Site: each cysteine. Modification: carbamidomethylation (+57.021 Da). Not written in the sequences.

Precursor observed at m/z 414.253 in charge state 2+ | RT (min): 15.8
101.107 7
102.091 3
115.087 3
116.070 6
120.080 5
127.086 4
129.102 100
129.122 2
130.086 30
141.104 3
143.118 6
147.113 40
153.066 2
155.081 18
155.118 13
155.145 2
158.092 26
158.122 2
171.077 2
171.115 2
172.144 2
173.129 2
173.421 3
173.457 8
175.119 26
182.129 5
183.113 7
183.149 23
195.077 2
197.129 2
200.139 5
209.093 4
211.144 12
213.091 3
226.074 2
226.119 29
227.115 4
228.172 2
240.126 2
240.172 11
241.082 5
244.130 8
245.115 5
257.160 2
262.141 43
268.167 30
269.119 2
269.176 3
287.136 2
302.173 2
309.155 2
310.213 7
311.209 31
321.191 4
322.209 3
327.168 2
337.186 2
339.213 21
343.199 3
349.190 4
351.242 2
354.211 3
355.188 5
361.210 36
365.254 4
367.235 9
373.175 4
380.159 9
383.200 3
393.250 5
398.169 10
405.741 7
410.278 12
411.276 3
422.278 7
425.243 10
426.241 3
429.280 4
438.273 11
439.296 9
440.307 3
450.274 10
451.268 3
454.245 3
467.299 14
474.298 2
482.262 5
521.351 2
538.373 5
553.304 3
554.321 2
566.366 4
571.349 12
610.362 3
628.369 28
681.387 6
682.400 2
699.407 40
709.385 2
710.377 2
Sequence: KAGPIVDK 0.99
PTMs: none | Elemental formula: C37H66N10O11 | Calculated mass: 826.4913 Da | Intensity explained: 56%
Fragment annotation: y1 at 147.113, y2 at 262.141, y3 at 361.210, y4 at 474.298, y5 at 571.349, y6 at 628.369, y7 at 699.407, b2 at 200.139, b3 at 257.160, b4 at 354.211, b5 at 467.299, b6 at 566.366, b7 at 681.387, y1-H2O at 129.102, y1-NH3 at 130.086, y2-H2O at 244.130, y2-NH3 at 245.115, y3-H2O at 343.199, y5-NH3 at 554.321, y6-H2O at 610.362, b2-H2O at 182.129, b2-NH3 at 183.113, b4-NH3 at 337.186, b5-NH3 at 450.274, a1 at 101.107, a2 at 172.144, a6 at 538.373, prec-NH3++ at 405.741, internal AGP at 226.119, internal GPI at 268.167, internal PIV at 310.213, internal GPIV at 367.235, internal PIVD at 425.243

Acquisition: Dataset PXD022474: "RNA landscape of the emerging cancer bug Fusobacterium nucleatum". This sample is of Fusobacterium nucleatum subsp. nucleatum ATCC 23726 origin. Sample details: strain: ATCC 23726. The protein sample was treated with trypsin for digestion. The instrument was Orbitrap Fusion, and the fragmentation method was HCD.